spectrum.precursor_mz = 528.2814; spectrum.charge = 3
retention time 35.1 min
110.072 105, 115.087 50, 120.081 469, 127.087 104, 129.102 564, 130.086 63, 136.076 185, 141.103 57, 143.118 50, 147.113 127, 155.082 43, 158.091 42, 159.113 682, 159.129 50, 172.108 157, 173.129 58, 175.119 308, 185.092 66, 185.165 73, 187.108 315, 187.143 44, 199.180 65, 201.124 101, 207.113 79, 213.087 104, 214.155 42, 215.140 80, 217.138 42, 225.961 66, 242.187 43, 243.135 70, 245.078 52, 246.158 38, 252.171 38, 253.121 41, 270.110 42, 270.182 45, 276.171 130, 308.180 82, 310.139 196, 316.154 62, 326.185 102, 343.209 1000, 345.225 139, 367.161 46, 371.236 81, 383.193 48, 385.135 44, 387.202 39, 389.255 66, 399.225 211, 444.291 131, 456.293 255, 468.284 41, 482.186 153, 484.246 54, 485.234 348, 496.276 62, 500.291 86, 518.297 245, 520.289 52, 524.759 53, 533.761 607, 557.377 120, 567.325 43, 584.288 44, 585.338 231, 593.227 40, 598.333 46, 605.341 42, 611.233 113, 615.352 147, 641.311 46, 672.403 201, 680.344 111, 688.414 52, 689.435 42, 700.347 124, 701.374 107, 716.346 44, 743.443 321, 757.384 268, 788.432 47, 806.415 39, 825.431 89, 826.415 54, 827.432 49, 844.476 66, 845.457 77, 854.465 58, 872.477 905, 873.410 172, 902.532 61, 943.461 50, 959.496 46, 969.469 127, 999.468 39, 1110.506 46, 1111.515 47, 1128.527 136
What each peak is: 120.08 [Imm-F]; 158.09 [y1-NH3+]; 172.11 [y3++]; 175.12 [y1+]; 246.16 [y2+]; 276.17 [b2+]; 308.18 [b5++]; 326.19 [y3-NH3+]; 343.21 [y3+]; 389.26 [b3+]; 456.29 [y4+]; 468.28 [internal-KLEP]; 500.29 [b4-H2O+]; 518.30 [b4+]; 524.76 [y10-NH3++]; 567.33 [y5-H2O+]; 585.34 [y5+]; 615.35 [b5+]; 757.38 [y7+]; 1110.51 [b10-NH3+]; 1111.52 [b10-NH3+ M+1]
Matches:
  FKLEPPNGDELPAR (0.99)
Mods: none
Calculated mass: 1581.8151 Da
Mass error: +4.6 ppm
Backbone bonds with an ion: 10 of 13
Precursor neutral mass: 1581.822 Da
Residues the ladder does not order: F1-K2, P6-N7, G8-D9

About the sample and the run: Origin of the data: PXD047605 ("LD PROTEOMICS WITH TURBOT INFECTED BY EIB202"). Source species: Scophthalmus maximus. Proteolytic enzyme: trypsin. The fragmentation method was HCD, and the measurements were made on Q Exactive HF.